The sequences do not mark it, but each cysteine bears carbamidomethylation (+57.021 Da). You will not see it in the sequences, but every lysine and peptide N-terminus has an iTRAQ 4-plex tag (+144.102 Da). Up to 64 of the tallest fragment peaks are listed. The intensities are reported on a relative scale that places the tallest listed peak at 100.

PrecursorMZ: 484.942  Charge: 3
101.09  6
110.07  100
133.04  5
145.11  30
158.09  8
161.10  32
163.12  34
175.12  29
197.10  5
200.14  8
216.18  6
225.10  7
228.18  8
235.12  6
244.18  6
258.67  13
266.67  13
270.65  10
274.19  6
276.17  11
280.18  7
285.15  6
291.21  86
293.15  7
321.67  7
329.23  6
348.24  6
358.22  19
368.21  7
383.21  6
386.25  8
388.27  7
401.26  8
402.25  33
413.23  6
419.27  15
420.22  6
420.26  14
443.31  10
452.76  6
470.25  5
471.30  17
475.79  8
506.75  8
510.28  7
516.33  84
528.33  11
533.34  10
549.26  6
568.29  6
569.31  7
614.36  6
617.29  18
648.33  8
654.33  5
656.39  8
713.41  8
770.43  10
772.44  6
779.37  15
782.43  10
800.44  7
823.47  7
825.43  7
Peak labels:
- 291.21: y1
- 419.27: y2
- 516.33: y3
- 258.67: y3^2+
- 244.18: b1
- 358.22: b2
- 471.30: b3
- 528.33: b4
- 656.39: b5
- 800.44: b7
- 274.19: y1-17
- 401.26: y2-18
- 402.25: y2-17
- 782.43: b7-18
- 216.18: a1
- 443.31: a3
- 772.44: a7
- 197.10: internal SH-28
- 225.10: internal SH
- 235.12: internal HP
- 285.15: internal NIG
- 110.07: imm H
- 145.11: whole tag
Best hit: VNIGQGSHPQK
Reliability: secure, 99%
Other contenders: nothing close
Modified residues: only the fixed ones | Monoisotopic mass: 1451.8088 Da

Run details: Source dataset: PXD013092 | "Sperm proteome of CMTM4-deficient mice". The sample was obtained from Mus musculus. Experimental condition: material: sperm; itraq mix: Cmtm4 knockout and wild type. The enzyme used for digestion was trypsin. Acquisition was done on Q Exactive.